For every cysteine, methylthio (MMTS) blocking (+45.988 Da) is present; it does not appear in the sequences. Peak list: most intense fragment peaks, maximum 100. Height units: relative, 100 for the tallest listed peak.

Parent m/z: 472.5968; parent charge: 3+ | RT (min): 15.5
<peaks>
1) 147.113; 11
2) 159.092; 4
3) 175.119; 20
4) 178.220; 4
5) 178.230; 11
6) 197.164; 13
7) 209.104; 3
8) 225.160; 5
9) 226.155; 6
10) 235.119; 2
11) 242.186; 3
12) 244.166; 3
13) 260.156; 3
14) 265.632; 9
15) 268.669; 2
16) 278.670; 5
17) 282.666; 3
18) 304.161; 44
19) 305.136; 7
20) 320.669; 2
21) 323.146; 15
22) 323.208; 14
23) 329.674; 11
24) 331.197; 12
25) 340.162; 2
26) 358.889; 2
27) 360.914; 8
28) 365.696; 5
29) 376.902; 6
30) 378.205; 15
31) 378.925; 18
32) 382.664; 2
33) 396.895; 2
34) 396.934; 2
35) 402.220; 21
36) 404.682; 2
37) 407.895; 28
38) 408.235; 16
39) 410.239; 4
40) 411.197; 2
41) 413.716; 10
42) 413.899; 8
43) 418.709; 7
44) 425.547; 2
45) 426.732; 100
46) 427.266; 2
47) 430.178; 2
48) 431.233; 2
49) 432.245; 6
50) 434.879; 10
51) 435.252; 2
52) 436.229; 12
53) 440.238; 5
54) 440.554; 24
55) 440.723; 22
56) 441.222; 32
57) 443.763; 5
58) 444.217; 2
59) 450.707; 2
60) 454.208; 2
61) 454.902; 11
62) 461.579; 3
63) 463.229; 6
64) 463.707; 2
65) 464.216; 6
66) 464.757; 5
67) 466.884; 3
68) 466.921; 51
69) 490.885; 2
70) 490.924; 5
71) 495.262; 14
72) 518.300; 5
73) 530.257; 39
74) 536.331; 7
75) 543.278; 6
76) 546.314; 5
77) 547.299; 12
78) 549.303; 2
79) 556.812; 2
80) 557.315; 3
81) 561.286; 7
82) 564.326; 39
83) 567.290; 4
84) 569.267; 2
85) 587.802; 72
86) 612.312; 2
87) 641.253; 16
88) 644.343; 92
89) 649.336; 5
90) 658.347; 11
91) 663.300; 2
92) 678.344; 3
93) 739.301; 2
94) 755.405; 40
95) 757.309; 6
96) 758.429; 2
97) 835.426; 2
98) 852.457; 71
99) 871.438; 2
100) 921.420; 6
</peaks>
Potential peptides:
#1 KLGQHPPKPEER | 0.99
Molecular formula: C62H102N20O18
Monoisotopic mass: 1414.7681 Da
Error: +0.3 ppm
Bonds covered: 9 of 11
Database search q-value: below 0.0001
Protein: Bromodomain PHD finger transcription factor (Bptf, A2A654)
Interpreted peaks:
175.119  y1
225.160  b2-NH3
226.155  int. PK
235.119  int. HP
242.186  b2
265.632  y4++
282.666  b5++
304.161  y2
323.146  int. GQH
323.208  int. PPK
378.205  y6++
410.239  b4-NH3
426.732  y7++
427.266  b4
435.252  b8-NH3++
436.229  int. LGQH
443.763  b8++
466.921  precursor-NH3+++
495.262  y8++
530.257  y4
536.331  a5
546.314  b5-H2O
547.299  b5-NH3
549.303  int. PPKPE
556.812  b10++
557.315  b10++ isotope
564.326  b5
587.802  y10++
644.343  y11++
658.347  y5
678.344  int. PPKPEE
755.405  y6
758.429  b7
835.426  y7-NH3
852.457  y7

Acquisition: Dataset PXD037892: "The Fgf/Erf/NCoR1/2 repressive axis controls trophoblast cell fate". Sample: Mus musculus. The sample: strain: TSGFP trophoblast stem cell line; material: trophoblast stem cells; genotype: Tbl1x-3xFlag overexpression; treatment: PD0325901; dose: 3 µM; extract: anti-FLAG co-immunoprecipitation of nuclear extract, on-bead digest; method: Orbitrap Fusion Lumos. Digested with trypsin. Fragmentation | HCD.